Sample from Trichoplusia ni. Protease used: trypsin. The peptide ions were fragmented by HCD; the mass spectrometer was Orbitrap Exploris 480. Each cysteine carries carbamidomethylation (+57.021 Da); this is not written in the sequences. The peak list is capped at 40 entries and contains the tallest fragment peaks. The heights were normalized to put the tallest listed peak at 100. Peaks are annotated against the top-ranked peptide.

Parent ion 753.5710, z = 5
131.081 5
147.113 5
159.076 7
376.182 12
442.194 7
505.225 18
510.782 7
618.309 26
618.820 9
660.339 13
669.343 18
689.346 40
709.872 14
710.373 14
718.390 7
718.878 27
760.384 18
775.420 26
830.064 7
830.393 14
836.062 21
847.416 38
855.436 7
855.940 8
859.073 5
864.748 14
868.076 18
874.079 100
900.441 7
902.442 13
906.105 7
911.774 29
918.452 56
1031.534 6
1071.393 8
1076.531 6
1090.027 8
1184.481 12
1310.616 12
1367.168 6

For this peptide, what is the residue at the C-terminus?
K = lysine.

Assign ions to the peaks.
131.081: int AS-CO | 147.113: y1+ | 159.076: int AS | 376.182: y3+ | 442.194: int PTEN | 505.225: y4+ | 510.782: b9++ | 618.309: y5+ | 618.820: b11++ | 660.339: b12-H2O++ | 669.343: b12++ | 689.346: y6+ | 709.872: b13-H2O++ | 710.373: b13-H2O++ iso1 | 718.878: b13++ | 760.384: y7+ | 775.420: b14++ | 830.393: y8-NH3+ | 836.062: b22+++ | 847.416: y8+ | 855.436: b15++ | 855.940: b15++ iso1 | 874.079: b23+++ | 900.441: y9-H2O+ | 911.774: b24+++ | 918.452: y9+ | 1031.534: y10+ | 1090.027: b19++ | 1310.616: b23++ | 1367.168: b24++

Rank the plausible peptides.
EIVQRLSGHTDTVLCTACHPTENIIASAALENDK (99%)